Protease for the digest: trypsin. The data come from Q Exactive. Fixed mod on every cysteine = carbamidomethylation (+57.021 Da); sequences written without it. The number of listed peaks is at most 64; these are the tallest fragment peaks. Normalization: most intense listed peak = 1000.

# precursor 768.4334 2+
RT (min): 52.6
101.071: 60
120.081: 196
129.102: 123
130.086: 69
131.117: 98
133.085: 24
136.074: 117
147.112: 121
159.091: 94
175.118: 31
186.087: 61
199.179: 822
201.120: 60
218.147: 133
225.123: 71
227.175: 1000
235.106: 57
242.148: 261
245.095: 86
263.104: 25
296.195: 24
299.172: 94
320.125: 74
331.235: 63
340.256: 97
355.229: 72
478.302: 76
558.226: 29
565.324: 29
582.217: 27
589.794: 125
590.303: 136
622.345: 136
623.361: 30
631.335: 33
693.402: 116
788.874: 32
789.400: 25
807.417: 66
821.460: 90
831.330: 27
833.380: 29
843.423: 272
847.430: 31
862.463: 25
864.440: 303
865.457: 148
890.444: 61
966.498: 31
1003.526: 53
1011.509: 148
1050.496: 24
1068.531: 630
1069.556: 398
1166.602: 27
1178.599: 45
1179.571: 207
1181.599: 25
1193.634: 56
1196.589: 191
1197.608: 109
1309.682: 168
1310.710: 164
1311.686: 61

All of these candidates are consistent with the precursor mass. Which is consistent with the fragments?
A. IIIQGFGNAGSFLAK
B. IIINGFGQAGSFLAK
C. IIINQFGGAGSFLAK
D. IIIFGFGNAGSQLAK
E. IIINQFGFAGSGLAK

The answer is A, IIIQGFGNAGSFLAK. Count of matched b and y ions: 14 for A, 12 for B, 11 for C, 7 for D and 7 for E.

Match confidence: 99%
Marked peaks: 147.112 (y(1)); 218.147 (y(2)); 331.235 (y(3)); 478.302 (y(4)); 565.324 (y(5)); 622.345 (y(6)); 693.402 (y(7)); 807.417 (y(8)); 864.440 (y(9)); 1011.509 (y(10)); 1068.531 (y(11)); 1196.589 (y(12)); 1309.682 (y(13)); 227.175 (b(2)); 340.256 (b(3)); 129.102 (y(1)-18); 130.086 (y(1)-17); 201.120 (y(2)-17); 847.430 (y(9)-17); 1178.599 (y(12)-18); 1179.571 (y(12)-17); 589.794 (y(12)-18^2+); 590.303 (y(12)-17^2+); 199.179 (a(2)); 186.087 (internal-QG); 235.106 (internal-SF); 242.148 (internal-IQ); 355.229 (internal-IIQ); 120.081 (imm. F)